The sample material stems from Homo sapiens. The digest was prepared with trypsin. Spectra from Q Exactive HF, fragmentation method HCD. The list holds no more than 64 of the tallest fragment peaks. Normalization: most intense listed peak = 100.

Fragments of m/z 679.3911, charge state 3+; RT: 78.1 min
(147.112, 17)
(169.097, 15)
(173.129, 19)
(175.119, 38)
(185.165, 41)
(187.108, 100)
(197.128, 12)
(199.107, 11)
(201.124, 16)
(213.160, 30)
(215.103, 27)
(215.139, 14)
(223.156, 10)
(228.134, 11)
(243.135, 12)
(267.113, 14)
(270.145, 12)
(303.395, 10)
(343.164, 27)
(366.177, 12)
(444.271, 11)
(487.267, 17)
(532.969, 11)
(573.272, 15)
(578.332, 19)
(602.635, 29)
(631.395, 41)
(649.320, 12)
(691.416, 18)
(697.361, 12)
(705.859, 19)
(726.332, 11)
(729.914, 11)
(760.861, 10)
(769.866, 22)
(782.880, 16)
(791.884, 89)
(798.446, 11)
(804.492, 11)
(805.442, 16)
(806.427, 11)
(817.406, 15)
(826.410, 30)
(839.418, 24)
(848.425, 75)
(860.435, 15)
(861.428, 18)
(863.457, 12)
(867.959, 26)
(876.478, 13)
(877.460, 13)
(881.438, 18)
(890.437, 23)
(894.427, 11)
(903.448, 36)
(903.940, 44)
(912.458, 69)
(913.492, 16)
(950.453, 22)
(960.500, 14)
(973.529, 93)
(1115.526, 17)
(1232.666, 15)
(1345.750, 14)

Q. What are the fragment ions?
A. y1+ +R = 175.119 | y5+ = 631.395 | y6+ +C(pam) = 805.442 | y7+ +A = 876.478 | y8+ +P = 973.529 | y8++ = 487.267 | y10+ +MK = 1232.666 | y11+ +I = 1345.750 | y12++ +I = 729.914 | y13++ +H = 798.446 | b2+ +IV = 213.160 | b5+ +VEH = 578.332 | b6+ +I = 691.416 | b7+ +I = 804.492 | a2+ = 185.165 | internal-VEH = 366.177

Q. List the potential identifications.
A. IVVEHIIMKPAC(pam)PLFVR [90%]

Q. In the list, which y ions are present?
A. y1, y5, y6, y7, y8, y10, y11, y12 and y13.

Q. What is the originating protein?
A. Transmembrane protein 33 (TMEM33, P57088), residues 213 to 229.

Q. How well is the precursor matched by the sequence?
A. The error is +2.0 ppm relative to the theoretical m/z of 679.3898.

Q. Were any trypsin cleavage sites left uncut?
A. No site was missed.